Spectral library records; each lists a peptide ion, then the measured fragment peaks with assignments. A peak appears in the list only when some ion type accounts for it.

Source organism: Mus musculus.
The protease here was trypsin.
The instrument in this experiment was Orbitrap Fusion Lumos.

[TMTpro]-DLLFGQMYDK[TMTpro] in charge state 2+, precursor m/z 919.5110
MZ: 646.410 | rel_int: 100 | assignment: b3
MZ: 420.242 | rel_int: 100 | assignment: b1
MZ: 451.323 | rel_int: 68 | assignment: y1
MZ: 533.326 | rel_int: 66 | assignment: b2
MZ: 305.217 | rel_int: 50 | assignment: cleaved tag
MZ: 978.557 | rel_int: 40 | assignment: b6
MZ: 729.411 | rel_int: 34 | assignment: y3
MZ: 793.478 | rel_int: 30 | assignment: b4
MZ: 1387.687 | rel_int: 23 | assignment: b9
MZ: 136.076 | rel_int: 21 | assignment: imm Y
MZ: 120.081 | rel_int: 20 | assignment: imm F
MZ: 566.348 | rel_int: 20 | assignment: y2
MZ: 860.452 | rel_int: 18 | assignment: y4
MZ: 618.419 | rel_int: 16 | assignment: a3
Estimated confidence: secure

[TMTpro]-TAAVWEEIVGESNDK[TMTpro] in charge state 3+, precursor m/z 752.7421
MZ: 647.406 | rel_int: 100 | assignment: b4
MZ: 159.092 | rel_int: 39 | assignment: imm W
MZ: 548.340 | rel_int: 38 | assignment: b3
MZ: 1091.576 | rel_int: 27 | assignment: b7
MZ: 451.321 | rel_int: 25 | assignment: y1
MZ: 833.481 | rel_int: 23 | assignment: b5
MZ: 953.490 | rel_int: 15 | assignment: y6
MZ: 102.055 | rel_int: 13 | assignment: imm E
MZ: 316.130 | rel_int: 11 | assignment: int. WE
MZ: 680.392 | rel_int: 11 | assignment: y3
MZ: 962.535 | rel_int: 10 | assignment: b6
MZ: 566.347 | rel_int: 10 | assignment: y2
MZ: 305.218 | rel_int: 9 | assignment: cleaved tag
MZ: 767.422 | rel_int: 9 | assignment: y4
MZ: 259.094 | rel_int: 9 | assignment: int. EE
MZ: 445.174 | rel_int: 6 | assignment: int. WEE
MZ: 406.262 | rel_int: 6 | assignment: b1
MZ: 241.082 | rel_int: 5 | assignment: int. EE-H2O
MZ: 619.416 | rel_int: 5 | assignment: a4
MZ: 1052.545 | rel_int: 4 | assignment: y7
MZ: 896.468 | rel_int: 4 | assignment: y5
Estimated confidence: secure

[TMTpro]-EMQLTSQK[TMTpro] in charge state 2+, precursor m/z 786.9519
MZ: 693.357 | rel_int: 100 | assignment: b3
MZ: 434.258 | rel_int: 72 | assignment: b1
MZ: 451.326 | rel_int: 64 | assignment: y1
MZ: 666.415 | rel_int: 55 | assignment: y3
MZ: 806.441 | rel_int: 50 | assignment: b4
MZ: 305.216 | rel_int: 47 | assignment: cleaved tag
MZ: 565.294 | rel_int: 43 | assignment: b2
MZ: 406.266 | rel_int: 34 | assignment: a1
MZ: 767.467 | rel_int: 28 | assignment: y4
MZ: 880.557 | rel_int: 27 | assignment: y5
Estimated confidence: secure

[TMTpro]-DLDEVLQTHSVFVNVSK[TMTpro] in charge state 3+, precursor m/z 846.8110
MZ: 876.468 | rel_int: 100 | assignment: b5
MZ: 110.072 | rel_int: 96 | assignment: imm H
MZ: 777.397 | rel_int: 92 | assignment: b4
MZ: 451.322 | rel_int: 63 | assignment: y1
MZ: 538.355 | rel_int: 56 | assignment: y2
MZ: 989.552 | rel_int: 51 | assignment: b6
MZ: 751.468 | rel_int: 40 | assignment: y4
MZ: 648.353 | rel_int: 37 | assignment: b3
MZ: 1117.612 | rel_int: 33 | assignment: b7
MZ: 712.874 | rel_int: 33 | assignment: b10-H2O++
MZ: 721.879 | rel_int: 27 | assignment: b10++
MZ: 997.604 | rel_int: 22 | assignment: y6
MZ: 850.535 | rel_int: 21 | assignment: y5
MZ: 637.424 | rel_int: 21 | assignment: y3
MZ: 305.216 | rel_int: 20 | assignment: cleaved tag
MZ: 1218.661 | rel_int: 19 | assignment: b8
MZ: 762.410 | rel_int: 19 | assignment: b11-H2O++
MZ: 420.243 | rel_int: 17 | assignment: b1
MZ: 1200.643 | rel_int: 16 | assignment: b8-H2O
MZ: 678.363 | rel_int: 13 | assignment: b9++
MZ: 101.071 | rel_int: 12 | assignment: imm Q
MZ: 848.476 | rel_int: 12 | assignment: a5
MZ: 120.081 | rel_int: 11 | assignment: imm F
MZ: 749.403 | rel_int: 11 | assignment: a4
MZ: 225.099 | rel_int: 11 | assignment: int. HS
Estimated confidence: secure

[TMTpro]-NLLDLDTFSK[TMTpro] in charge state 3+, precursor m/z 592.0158
MZ: 760.457 | rel_int: 100 | assignment: b4
MZ: 120.081 | rel_int: 92 | assignment: imm F
MZ: 532.340 | rel_int: 78 | assignment: b2
MZ: 538.350 | rel_int: 75 | assignment: y2
MZ: 419.259 | rel_int: 51 | assignment: b1
MZ: 451.324 | rel_int: 50 | assignment: y1
MZ: 645.427 | rel_int: 28 | assignment: b3
MZ: 685.428 | rel_int: 19 | assignment: y3
MZ: 229.120 | rel_int: 17 | assignment: int. LD
Estimated confidence: secure